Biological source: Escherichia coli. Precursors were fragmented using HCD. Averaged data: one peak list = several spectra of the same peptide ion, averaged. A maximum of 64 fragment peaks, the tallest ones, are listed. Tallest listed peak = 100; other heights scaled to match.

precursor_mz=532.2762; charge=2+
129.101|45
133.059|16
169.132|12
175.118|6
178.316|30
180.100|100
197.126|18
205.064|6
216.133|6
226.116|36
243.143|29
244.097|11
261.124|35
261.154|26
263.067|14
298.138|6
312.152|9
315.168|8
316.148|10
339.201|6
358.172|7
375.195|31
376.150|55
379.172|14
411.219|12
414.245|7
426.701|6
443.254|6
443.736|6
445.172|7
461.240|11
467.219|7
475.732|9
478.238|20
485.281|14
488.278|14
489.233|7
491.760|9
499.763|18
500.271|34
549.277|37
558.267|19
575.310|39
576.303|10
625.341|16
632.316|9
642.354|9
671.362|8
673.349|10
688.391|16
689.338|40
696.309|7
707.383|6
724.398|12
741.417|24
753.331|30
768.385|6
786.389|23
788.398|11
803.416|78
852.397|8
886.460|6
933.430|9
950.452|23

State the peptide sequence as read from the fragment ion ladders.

Precursor (2+) at m/z 532.2762: neutral mass 1062.538 Da.

y series (read from the C-terminus; start 19.018, water plus a proton):
y1 133.059: +114.041 = N
y2 261.154: +128.095 = K
y3 375.195: +114.041 = N
y4 488.278: +113.083 = L/I
y5 575.310: +87.032 = S
y6 688.391: +113.081 = L/I
y8 950.452: +262.061 = tentatively D + M(+15.99), or M + M, order unknown
The last y ion falls 113.09 short of MH+, which corresponds to L/I

The b ions, taken from the N-terminus, build up from a proton (1.007):
b2 261.124: +260.117 = tentatively L/I + M(+15.99), or P + Y, order unknown
b3 376.150: +115.026 = D
b4 489.233: +113.083 = L/I

Across the two ladders, b 261.124 to the complement of y 950.452: 147.02 = M(+15.99)

The matched peptide reads LM(+15.99)DLSINKN and has a calculated mass of 1062.538 Da. Telling L from I takes more than these masses.

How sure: high
Assigned peaks: {"b3": 376.150, "y5": 575.310, "b2": 261.124, "prec-CH4SO++": 500.271, "y3": 375.195, "y2-H2O": 243.143, "y2": 261.154, "y8": 950.452, "b2-CH4SO": 197.126, "y6": 688.391, "b6-CH4SO": 625.341, "y1": 133.059, "y4": 488.278, "a4": 461.240, "y5 13C": 576.303, "internal-DLS": 316.148, "y8++": 475.732, "y8-NH3": 933.430, "b3-CH4SO": 312.152, "internal-SIN": 315.168, "y3-NH3": 358.172, "y8-NH3++": 467.219, "b4": 489.233, "y8-CH4SO++": 443.736, "y8-CH4SO": 886.460, "internal-SINK": 443.254, "internal-DLS-H2O": 298.138}